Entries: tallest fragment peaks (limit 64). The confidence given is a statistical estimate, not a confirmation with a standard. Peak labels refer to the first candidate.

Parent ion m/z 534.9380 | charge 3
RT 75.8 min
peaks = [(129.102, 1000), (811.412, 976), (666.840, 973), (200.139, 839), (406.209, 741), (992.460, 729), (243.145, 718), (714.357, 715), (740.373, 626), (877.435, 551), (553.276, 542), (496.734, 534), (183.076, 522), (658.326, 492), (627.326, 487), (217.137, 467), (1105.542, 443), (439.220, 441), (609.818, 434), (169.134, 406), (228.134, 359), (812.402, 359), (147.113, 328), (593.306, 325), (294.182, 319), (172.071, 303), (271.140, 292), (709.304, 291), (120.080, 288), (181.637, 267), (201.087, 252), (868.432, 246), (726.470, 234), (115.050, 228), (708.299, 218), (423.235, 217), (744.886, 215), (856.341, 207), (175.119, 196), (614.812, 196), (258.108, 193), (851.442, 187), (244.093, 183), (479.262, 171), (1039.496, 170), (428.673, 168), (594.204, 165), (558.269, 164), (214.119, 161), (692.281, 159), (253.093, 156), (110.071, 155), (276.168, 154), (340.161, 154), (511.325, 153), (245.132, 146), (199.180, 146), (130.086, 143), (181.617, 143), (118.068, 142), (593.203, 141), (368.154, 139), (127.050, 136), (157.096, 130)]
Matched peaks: 110.071 [Imm-H] | 115.050 [b2] | 120.080 [Imm-F] | 129.102 [y1-H2O] | 130.086 [y1-NH3] | 147.113 [y1] | 172.071 [b3] | 214.119 [int GGV] | 243.145 [a4] | 271.140 [b4] | 294.182 [y2] | 368.154 [b5-NH3] | 439.220 [y7²⁺] | 479.262 [y4] | 496.734 [y8²⁺] | 553.276 [y9²⁺] | 593.306 [y5] | 609.818 [y10²⁺] | 658.326 [y11-NH3²⁺] | 666.840 [y11²⁺] | 740.373 [y6] | 744.886 [y13²⁺] | 877.435 [y7] | 992.460 [y8] | 1105.542 [y9]
First choice: GGGVNLIDHFNGQFK 99%
Calculated mass: 1601.7950 Da
Matched intensity: 49%
Backbone bonds with an ion: 12 of 14
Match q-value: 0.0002
Residues whose order the peaks leave open: G12-Q13

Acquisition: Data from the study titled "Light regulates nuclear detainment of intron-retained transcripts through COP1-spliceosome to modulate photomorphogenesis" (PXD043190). Source organism: Arabidopsis thaliana. Sample conditions: genotype: DCS3 overexpression (HA tag); treatment: immunoprecipitation bait DCS3 (HA tag). Protease used: trypsin. Data were collected with HCD fragmentation on Orbitrap Fusion.